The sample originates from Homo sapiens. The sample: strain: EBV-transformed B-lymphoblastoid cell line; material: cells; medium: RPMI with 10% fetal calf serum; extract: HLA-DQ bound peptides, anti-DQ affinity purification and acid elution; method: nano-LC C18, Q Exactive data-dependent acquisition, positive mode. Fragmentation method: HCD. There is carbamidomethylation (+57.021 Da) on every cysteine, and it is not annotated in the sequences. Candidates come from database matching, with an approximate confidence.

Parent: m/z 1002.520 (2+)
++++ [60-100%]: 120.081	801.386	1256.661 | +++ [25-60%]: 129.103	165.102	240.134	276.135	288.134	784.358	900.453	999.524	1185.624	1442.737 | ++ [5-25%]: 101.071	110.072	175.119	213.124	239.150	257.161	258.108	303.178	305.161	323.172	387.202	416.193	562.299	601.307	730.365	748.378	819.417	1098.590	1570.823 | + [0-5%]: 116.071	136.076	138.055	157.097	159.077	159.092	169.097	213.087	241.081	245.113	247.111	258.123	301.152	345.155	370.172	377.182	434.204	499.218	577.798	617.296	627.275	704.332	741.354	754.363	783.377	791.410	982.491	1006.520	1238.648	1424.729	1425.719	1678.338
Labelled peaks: imm(Q) (101.071), imm(F) (120.081), b2 (159.077), imm(W) (159.092), y1 (175.119), internal QK (257.161), internal QE (258.108), internal WA (258.123), internal FQ (276.135), b3-18 (288.134), y2 (303.178), internal WAS (345.155), internal PSGQ (370.172), internal TFQ (377.182), b4-18 (416.193), b4 (434.204), internal PSGQE (499.218), b5 (562.299), y5 (617.296), internal PSGQEQ (627.275), y6 (704.332), b6-18 (730.365), b6 (748.378), y7-18 (783.377), y7-17 (784.358), y7 (801.386), b7 (819.417), y8 (900.453), y9-17 (982.491), y9 (999.524), y10 (1098.590), y11 (1185.624), y12-18 (1238.648), y12 (1256.661), y13-18 (1424.729), y13-17 (1425.719), y13 (1442.737), y14 (1570.823)
Putative peptide: GTFQKWASVVVPSGQEQR (prob. 0.99)
Cleavages seen: 13 of 17
Observed mass: 2003.025 Da
Order not shown by the fragments: G1-T2, F3-Q4, G14-E16